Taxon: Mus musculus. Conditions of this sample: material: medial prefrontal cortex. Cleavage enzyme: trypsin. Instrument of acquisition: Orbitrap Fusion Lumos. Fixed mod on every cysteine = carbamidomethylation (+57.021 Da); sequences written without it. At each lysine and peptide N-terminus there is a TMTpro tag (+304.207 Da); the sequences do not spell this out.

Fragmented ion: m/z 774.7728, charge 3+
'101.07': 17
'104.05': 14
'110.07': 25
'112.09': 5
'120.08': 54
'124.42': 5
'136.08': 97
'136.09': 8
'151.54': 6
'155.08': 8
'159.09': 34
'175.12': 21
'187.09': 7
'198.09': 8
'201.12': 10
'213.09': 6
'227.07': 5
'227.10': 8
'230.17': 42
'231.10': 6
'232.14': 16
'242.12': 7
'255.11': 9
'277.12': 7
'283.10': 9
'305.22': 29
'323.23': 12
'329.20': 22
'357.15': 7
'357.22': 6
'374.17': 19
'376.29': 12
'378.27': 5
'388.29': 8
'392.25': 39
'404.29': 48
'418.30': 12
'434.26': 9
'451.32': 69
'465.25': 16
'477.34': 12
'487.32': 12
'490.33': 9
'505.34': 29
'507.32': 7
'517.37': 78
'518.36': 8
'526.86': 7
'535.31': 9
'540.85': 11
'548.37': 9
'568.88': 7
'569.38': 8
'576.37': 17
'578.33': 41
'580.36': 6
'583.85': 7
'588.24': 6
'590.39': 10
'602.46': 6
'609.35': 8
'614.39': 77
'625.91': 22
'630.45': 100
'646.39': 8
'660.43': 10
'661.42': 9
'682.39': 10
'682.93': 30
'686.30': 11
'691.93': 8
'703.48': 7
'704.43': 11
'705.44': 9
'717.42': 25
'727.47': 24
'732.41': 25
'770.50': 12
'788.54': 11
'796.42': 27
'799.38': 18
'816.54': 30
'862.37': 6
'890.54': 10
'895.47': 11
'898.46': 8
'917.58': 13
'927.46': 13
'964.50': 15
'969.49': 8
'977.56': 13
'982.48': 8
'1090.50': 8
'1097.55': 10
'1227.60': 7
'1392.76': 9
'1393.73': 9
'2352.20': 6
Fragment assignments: 451.32: y1 | 614.39: y2 | 727.47: y3 | 890.54: y4 | 977.56: y5 | 404.29: b1 | 517.37: b2 | 630.45: b3 | 816.54: b4 | 917.58: b5 | 376.29: a1 | 602.46: a3 | 788.54: a4 | 101.07: immonium Q | 136.08: immonium Y | 159.09: immonium W | 305.22: whole tag
Peptide: VIIWTENGQSYIYK
Confidence: firm
Formula: C97[13C]14H170N20[15N]4O29; Theoretical neutral mass: 2321.2917 Da; Mass error: +2.1 ppm; Share of listed intensity explained: 40%; Backbone bonds with an ion: 10 of 13; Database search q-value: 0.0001; Measured neutral mass: 2321.297 Da; Order not shown by the fragments: E6-Q9